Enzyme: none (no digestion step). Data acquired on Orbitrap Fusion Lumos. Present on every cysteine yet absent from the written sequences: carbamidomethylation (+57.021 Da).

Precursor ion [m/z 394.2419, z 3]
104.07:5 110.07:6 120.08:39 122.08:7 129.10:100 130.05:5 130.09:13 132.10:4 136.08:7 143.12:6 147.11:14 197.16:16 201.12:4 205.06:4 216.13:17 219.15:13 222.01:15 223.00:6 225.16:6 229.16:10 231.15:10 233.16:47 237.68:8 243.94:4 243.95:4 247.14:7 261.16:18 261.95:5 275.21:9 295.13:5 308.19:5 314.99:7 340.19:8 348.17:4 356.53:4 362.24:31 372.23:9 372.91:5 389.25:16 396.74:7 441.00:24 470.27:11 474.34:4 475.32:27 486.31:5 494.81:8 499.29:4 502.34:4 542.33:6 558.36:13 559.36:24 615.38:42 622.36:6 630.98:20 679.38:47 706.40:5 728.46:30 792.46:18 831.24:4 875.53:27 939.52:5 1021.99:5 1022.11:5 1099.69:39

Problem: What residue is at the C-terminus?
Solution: K, that is, lysine.

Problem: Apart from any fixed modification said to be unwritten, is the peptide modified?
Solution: Yes, it bears oxidation on M6.

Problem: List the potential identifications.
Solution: KLFIGM[Oxidation]ISKK
Confidence: 0.99

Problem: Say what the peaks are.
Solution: 147.11 y1, 275.21 y2, 362.24 y3, 475.32 y4, 622.36 y5, 679.38 y6, 340.19 y6^2, 792.46 y7, 396.74 y7^2, 939.52 y8, 470.27 y8^2, 389.25 b3, 502.34 b4, 559.36 b5, 706.40 b6, 129.10 y1-18, 130.09 y1-17, 229.16 y4-18^2, 558.36 y5-64, 615.38 y6-64, 308.19 y6-64^2, 728.46 y7-64, 875.53 y8-64, 225.16 b2-17, 372.23 b3-17, 542.33 b5-17, 474.34 a4, 372.91 precursor-64^3, 120.08 imm. F

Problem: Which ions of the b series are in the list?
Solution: b3, b4, b5 and b6.

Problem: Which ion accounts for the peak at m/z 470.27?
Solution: m/z 470.27 is labelled y8^2, which refers to the last 8 residues (FIGMISKK), charge 2+.

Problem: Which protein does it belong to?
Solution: CUGBP Elav-like family member 1 (CELF1, Q92879), residues 109 to 118.

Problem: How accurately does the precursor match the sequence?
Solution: m/z calculated: 394.2423. Resulting error: -0.9 ppm.